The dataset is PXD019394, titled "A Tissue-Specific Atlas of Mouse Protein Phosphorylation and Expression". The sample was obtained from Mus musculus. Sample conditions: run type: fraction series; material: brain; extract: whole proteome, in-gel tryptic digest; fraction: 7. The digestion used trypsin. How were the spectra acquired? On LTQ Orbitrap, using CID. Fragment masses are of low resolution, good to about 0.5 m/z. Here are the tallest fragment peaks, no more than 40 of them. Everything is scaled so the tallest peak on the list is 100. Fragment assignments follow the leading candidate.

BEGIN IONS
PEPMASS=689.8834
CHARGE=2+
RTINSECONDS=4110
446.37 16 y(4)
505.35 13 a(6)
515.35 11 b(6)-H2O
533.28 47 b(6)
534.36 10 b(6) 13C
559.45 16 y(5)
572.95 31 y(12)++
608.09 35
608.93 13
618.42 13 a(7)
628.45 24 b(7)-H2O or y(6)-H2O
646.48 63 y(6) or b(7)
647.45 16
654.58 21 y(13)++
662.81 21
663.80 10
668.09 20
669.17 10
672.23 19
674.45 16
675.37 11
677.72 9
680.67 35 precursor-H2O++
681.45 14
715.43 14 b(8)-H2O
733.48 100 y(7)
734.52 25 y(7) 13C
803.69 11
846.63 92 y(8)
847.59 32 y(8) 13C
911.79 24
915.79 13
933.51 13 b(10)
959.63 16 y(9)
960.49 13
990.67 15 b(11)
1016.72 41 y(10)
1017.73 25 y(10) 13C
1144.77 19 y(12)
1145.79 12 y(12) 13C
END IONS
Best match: AYGAGLLSSIGELK
ID confidence: 99%
Could also be: none
Modifications: none
Formula: C62H103N15O20
Monoisotopic mass: 1377.7504 Da
Precursor error: +1.4 ppm
Matched intensity: 73%
Protein: Tryptophan 5-hydroxylase 2 (Tph2, Q8CGV2)
Location: 373-386
Taxon: Mus musculus
Measured neutral mass: 1377.752 Da
Order taken from the database: G3-A4, E12-K14